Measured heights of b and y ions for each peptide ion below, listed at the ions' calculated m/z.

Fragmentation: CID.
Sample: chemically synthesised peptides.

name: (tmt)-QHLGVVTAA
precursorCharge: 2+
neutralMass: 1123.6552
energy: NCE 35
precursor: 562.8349
262.140; 5.1 [y3]
333.200; 13.6 [b4²⁺]
361.208; 3.4 [y4]
382.734; 44.1 [b5²⁺]
432.269; 76.3 [b6²⁺]
460.277; 3.4 [y5]
482.793; 59.3 [b7²⁺]
495.288; 18.6 [b2]
518.311; 100.0 [b8²⁺]
608.372; 8.5 [b3]
630.382; 1.7 [y7]
665.393; 5.1 [b4]
764.462; 23.7 [b5]
863.530; 20.3 [b6]

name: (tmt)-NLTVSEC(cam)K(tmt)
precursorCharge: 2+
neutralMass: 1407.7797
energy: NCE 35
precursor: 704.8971
344.213; 54.0 [b1]
376.276; 18.0 [y1]
457.297; 45.0 [b2]
536.306; 60.0 [y2]
558.345; 58.0 [b3]
657.413; 44.0 [b4]
665.349; 23.0 [y3]
744.445; 20.0 [b5]
752.381; 100.0 [y4]
851.449; 56.0 [y5]
873.488; 30.0 [b6]
952.497; 79.0 [y6]
1033.519; 10.0 [b7]
1065.581; 33.0 [y7]

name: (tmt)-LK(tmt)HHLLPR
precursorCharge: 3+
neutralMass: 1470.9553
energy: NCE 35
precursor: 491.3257
175.119; 20.6 [y1]
272.172; 14.7 [y2]
318.203; 22.1 [y5²⁺]
343.254; 20.6 [b1]
350.760; 22.1 [b2²⁺]
385.256; 25.0 [y3]
386.732; 14.7 [y6²⁺]
419.289; 52.9 [b3²⁺]
498.340; 36.8 [y4]
544.361; 82.3 [b5²⁺]
565.361; 72.0 [y7²⁺]
600.903; 100.0 [b6²⁺]
635.399; 36.8 [y5]
649.429; 38.2 [b7²⁺]
700.512; 8.8 [b2]
772.458; 14.7 [y6]
837.571; 11.8 [b3]
974.630; 1.5 [b4]

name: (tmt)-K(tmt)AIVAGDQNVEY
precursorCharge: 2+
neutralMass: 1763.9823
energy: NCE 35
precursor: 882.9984
499.842; 2.0 [b6²⁺]
557.355; 50.0 [b7²⁺]
587.428; 7.0 [b1]
621.385; 16.0 [b8²⁺]
652.294; 2.0 [y5]
658.465; 5.0 [b2]
678.406; 100.0 [b9²⁺]
727.940; 92.0 [b10²⁺]
767.321; 2.0 [y6]
771.549; 12.0 [b3]
792.461; 72.0 [b11²⁺]
824.342; 2.0 [y7]
870.618; 11.0 [b4]
895.379; 1.0 [y8]
941.655; 11.0 [b5]
994.448; 2.0 [y9]
998.676; 4.0 [b6]
1113.703; 16.0 [b7]
1178.569; 1.0 [y11]
1241.762; 4.0 [b8]
1355.805; 2.0 [b9]
1454.873; 2.0 [b10]

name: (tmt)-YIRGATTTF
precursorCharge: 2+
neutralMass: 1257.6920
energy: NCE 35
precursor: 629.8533
267.134; 23.0 [y2]
360.224; 9.0 [b4²⁺]
368.182; 2.0 [y3]
377.198; 1.0 [y7²⁺]
393.234; 26.0 [b1]
395.742; 2.0 [b5²⁺]
433.740; 7.0 [y8²⁺]
446.266; 17.0 [b6²⁺]
469.229; 3.0 [y4]
496.790; 45.0 [b7²⁺]
506.318; 30.0 [b2]
540.266; 3.0 [y5]
547.314; 100.0 [b8²⁺]
597.288; 47.0 [y6]
662.419; 18.0 [b3]
719.440; 19.0 [b4]
753.389; 13.0 [y7]
790.477; 6.0 [b5]
866.473; 36.0 [y8]
891.525; 9.0 [b6]
992.573; 13.0 [b7]
1093.620; 11.0 [b8]

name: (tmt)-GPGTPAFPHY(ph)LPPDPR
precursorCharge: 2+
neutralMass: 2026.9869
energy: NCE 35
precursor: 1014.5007
384.244; 1.0 [b2]
441.266; 1.0 [b3]
542.314; 8.0 [b4]
546.295; 3.0 [b9²⁺]
581.304; 18.0 [y5]
586.268; 4.0 [y9²⁺]
659.803; 3.0 [y10²⁺]
667.810; 1.0 [b10²⁺]
694.388; 4.0 [y6]
695.321; 2.0 [y11²⁺]
710.403; 8.0 [b6]
724.352; 3.0 [b11²⁺]
772.879; 3.0 [b12²⁺]
794.371; 3.0 [y13²⁺]
821.405; 3.0 [b13²⁺]
822.882; 2.0 [y14²⁺]
857.472; 23.0 [b7]
871.409; 9.0 [y15²⁺]
878.919; 3.0 [b14²⁺]
927.445; 6.0 [b15²⁺]
937.418; 12.0 [y7]
954.525; 6.0 [b8]
1074.477; 4.0 [y8]
1091.583; 6.0 [b9]
1171.530; 11.0 [y9]
1318.598; 6.0 [y10]
1334.613; 5.0 [b10]
1389.635; 2.0 [y11]
1447.697; 22.0 [b11]
1486.688; 7.0 [y12]
1587.736; 2.0 [y13]
1644.757; 1.0 [y14]
1741.810; 3.0 [y15]
1756.830; 100.0 [b14]
1853.882; 2.0 [b15]

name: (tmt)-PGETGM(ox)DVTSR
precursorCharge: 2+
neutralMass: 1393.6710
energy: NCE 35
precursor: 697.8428
462.267; 100.0 [y4]
513.287; 33.3 [b3]
818.392; 16.7 [b6]
933.419; 50.0 [b7]

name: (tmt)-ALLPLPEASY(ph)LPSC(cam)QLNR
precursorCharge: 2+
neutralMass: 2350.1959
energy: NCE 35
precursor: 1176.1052
402.246; 2.0 [y3]
414.291; 43.0 [b2]
527.375; 94.0 [b3]
530.305; 3.0 [y4]
624.428; 9.0 [b4]
690.335; 6.0 [y5]
737.512; 57.0 [b5]
777.367; 2.0 [y6]
807.853; 5.0 [y13²⁺]
834.565; 1.0 [b6]
874.420; 51.0 [y7]
912.921; 2.0 [y15²⁺]
963.608; 17.0 [b7]
969.463; 5.0 [y16²⁺]
987.504; 15.0 [y8]
1026.005; 1.0 [y17²⁺]
1034.645; 9.0 [b8]
1121.677; 6.0 [b9]
1230.534; 5.0 [y9]
1317.566; 12.0 [y10]
1364.706; 4.0 [b10]
1388.603; 23.0 [y11]
1477.791; 24.0 [b11]
1517.645; 9.0 [y12]
1614.698; 71.0 [y13]
1661.875; 1.0 [b13]
1727.782; 21.0 [y14]
1824.835; 100.0 [y15]
1937.919; 12.0 [y16]
1949.964; 2.0 [b15]

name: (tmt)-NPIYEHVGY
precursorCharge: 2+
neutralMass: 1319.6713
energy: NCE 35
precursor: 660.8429
338.171; 1.0 [y3]
344.213; 3.0 [b1]
475.230; 4.0 [y4]
492.261; 100.0 [b6²⁺]
541.795; 53.0 [b7²⁺]
554.350; 6.0 [b3]
570.306; 33.0 [b8²⁺]
604.273; 1.0 [y5]
717.413; 8.0 [b4]
767.336; 2.0 [y6]
846.456; 31.0 [b5]
977.473; 2.0 [y8]
983.515; 8.0 [b6]

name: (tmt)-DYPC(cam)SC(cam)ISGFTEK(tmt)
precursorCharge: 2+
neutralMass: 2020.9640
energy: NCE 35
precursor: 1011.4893
345.197; 47.0 [b1]
376.276; 27.0 [y1]
505.318; 14.0 [y2]
508.260; 49.0 [b2]
605.313; 14.0 [b3]
606.366; 28.0 [y3]
709.336; 1.0 [y10²⁺]
753.434; 12.0 [y4]
757.863; 8.0 [y11²⁺]
765.344; 13.0 [b4]
810.456; 38.0 [y5]
839.394; 15.0 [y12²⁺]
852.376; 13.0 [b5]
897.488; 69.0 [y6]
1012.407; 4.0 [b6]
1125.491; 26.0 [b7]
1170.603; 18.0 [y8]
1212.523; 18.0 [b8]
1257.635; 21.0 [y9]
1269.544; 8.0 [b9]
1416.613; 21.0 [b10]
1417.665; 18.0 [y10]
1514.718; 100.0 [y11]
1517.660; 8.0 [b11]
1646.703; 19.0 [b12]
1677.781; 34.0 [y12]

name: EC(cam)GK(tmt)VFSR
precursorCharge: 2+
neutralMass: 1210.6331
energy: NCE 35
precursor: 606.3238
175.119; 6.0 [y1]
262.151; 6.0 [y2]
290.081; 2.0 [b2]
347.102; 2.0 [b3]
402.218; 4.0 [b5²⁺]
409.219; 4.0 [y3]
433.276; 9.0 [y5²⁺]
461.787; 15.0 [y6²⁺]
475.752; 85.0 [b6²⁺]
508.288; 14.0 [y4]
519.268; 6.0 [b7²⁺]
541.803; 100.0 [y7²⁺]
704.360; 9.0 [b4]
803.428; 11.0 [b5]
922.567; 4.0 [y6]
950.497; 8.0 [b6]
1037.529; 15.0 [b7]